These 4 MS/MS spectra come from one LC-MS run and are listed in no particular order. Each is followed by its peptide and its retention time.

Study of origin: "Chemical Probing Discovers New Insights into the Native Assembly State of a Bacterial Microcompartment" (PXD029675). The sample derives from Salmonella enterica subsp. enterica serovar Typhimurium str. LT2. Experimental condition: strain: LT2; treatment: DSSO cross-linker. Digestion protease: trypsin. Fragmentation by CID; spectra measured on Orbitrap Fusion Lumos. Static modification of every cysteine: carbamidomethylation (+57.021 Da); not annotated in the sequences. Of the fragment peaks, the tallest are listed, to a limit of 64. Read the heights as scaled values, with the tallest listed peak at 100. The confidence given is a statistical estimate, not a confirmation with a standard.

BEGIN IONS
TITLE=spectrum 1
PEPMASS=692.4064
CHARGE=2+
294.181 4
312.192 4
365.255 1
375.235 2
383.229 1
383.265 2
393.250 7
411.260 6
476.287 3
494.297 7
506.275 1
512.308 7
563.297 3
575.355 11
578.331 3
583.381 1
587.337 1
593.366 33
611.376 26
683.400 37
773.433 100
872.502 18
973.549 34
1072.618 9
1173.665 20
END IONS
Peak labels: 375.235 = y3 | 506.275 = y4 | 563.297 = y5 | 773.433 = y7 | 872.502 = y8 | 973.549 = y9 | 1072.618 = y10 | 1173.665 = y11 | 587.337 = y11 2+ | 312.192 = b3 | 411.260 = b4 | 512.308 = b5 | 611.376 = b6 | 578.331 = y11-H2O 2+ | 294.181 = b3-H2O | 393.250 = b4-H2O | 494.297 = b5-H2O | 593.366 = b6-H2O | 383.265 = a4 | 583.381 = a6 | 683.400 = precursor-H2O 2+
Sequence: PLTVTVPIGMSLR (prob. 99%)
Retention time: 69.9 min

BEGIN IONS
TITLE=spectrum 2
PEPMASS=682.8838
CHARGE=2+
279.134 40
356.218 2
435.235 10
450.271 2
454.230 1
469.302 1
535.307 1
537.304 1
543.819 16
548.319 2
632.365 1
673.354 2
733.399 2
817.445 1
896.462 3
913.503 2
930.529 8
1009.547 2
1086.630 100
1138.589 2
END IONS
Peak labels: 279.134 = y2 | 435.235 = y3 | 548.319 = y4 | 733.399 = y6 | 896.462 = y7 | 1009.547 = y8 | 1138.589 = y9 | 356.218 = b3 | 469.302 = b4 | 632.365 = b5 | 817.445 = b7 | 930.529 = b8 | 1086.630 = b9 | 543.819 = b9 2+ | 913.503 = b8-NH3 | 535.307 = b9-NH3 2+
Sequence: ILEIYNALRPY (prob. 99%)
Retention time: 70.5 min

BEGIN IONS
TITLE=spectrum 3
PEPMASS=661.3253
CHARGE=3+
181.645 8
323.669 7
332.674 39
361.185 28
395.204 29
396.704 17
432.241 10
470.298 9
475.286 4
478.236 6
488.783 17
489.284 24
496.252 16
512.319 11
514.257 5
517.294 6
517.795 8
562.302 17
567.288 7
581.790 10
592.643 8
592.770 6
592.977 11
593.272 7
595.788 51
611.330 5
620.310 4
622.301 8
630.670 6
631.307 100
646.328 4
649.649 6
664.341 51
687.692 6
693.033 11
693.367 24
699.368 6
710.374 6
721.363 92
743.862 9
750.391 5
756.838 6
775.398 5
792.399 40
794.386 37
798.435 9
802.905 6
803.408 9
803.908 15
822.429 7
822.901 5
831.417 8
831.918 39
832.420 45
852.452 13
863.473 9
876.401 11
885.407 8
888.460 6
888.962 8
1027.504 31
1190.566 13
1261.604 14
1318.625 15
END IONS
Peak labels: 395.204 = y3 | 496.252 = y4 | 567.288 = y5 | 664.341 = y6 | 332.674 = y6 2+ | 721.363 = y7 | 361.185 = y7 2+ | 792.399 = y8 | 396.704 = y8 2+ | 478.236 = y9 2+ | 592.770 = y11 2+ | 756.838 = y14 2+ | 885.407 = y17 2+ | 470.298 = b5 | 699.368 = b7 | 798.435 = b8 | 1027.504 = b10 | 1190.566 = b11 | 1261.604 = b12 | 1318.625 = b13 | 646.328 = y6-H2O | 323.669 = y6-H2O 2+ | 876.401 = y17-H2O 2+ | 593.272 = y11 2+ isotope
Sequence: VLSAVNDVNDYAGPATGYR (prob. 99%)
Retention time: 53.4 min

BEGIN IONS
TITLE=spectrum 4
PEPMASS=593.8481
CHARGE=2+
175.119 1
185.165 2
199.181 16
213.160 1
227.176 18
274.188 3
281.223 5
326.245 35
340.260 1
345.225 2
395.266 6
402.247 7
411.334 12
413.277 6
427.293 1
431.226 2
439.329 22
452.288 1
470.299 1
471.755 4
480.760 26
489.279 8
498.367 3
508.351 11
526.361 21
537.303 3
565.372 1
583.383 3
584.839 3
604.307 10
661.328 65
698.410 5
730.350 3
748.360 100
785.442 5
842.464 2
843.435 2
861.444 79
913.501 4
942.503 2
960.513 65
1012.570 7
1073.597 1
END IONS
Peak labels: 175.119 = y1 | 274.188 = y2 | 345.225 = y3 | 402.247 = y4 | 489.279 = y5 | 604.307 = y6 | 661.328 = y7 | 748.360 = y8 | 861.444 = y9 | 431.226 = y9 2+ | 960.513 = y10 | 480.760 = y10 2+ | 1073.597 = y11 | 537.303 = y11 2+ | 227.176 = b2 | 326.245 = b3 | 439.329 = b4 | 526.361 = b5 | 583.383 = b6 | 698.410 = b7 | 785.442 = b8 | 842.464 = b9 | 913.501 = b10 | 1012.570 = b11 | 730.350 = y8-H2O | 843.435 = y9-H2O | 942.503 = y10-H2O | 471.755 = y10-H2O 2+ | 508.351 = b5-H2O | 565.372 = b6-H2O | 199.181 = a2 | 411.334 = a4 | 498.367 = a5 | 584.839 = precursor-H2O 2+ | 185.165 = LV-CO internal | 213.160 = LV internal | 413.277 = LVIS internal
Sequence: ILVISGDSGAVR (prob. 99%)
Retention time: 45.9 min